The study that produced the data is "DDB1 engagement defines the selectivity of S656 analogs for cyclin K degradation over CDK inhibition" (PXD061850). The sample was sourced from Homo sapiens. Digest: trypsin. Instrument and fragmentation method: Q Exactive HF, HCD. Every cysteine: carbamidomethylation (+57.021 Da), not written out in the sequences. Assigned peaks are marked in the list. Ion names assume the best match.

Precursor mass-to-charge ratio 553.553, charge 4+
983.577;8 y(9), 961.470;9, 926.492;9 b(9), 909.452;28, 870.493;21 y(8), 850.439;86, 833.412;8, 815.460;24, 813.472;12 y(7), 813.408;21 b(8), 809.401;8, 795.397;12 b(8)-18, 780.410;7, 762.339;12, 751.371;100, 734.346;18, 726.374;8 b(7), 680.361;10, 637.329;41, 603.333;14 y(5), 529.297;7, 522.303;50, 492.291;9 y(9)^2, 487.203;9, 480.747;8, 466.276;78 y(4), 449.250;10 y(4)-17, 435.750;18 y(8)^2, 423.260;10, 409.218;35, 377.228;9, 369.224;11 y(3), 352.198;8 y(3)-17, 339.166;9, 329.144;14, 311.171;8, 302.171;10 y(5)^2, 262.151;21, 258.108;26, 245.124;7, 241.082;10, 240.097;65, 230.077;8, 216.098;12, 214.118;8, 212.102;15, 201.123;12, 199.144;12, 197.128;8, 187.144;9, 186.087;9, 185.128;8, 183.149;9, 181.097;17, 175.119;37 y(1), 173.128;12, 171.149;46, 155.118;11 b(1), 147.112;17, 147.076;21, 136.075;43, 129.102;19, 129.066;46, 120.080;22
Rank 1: [Delta:H(2)C(2)]-KLASQGDSISSQLGPIHPPPR - fair, 70%
Neutral mass: 2210.183 Da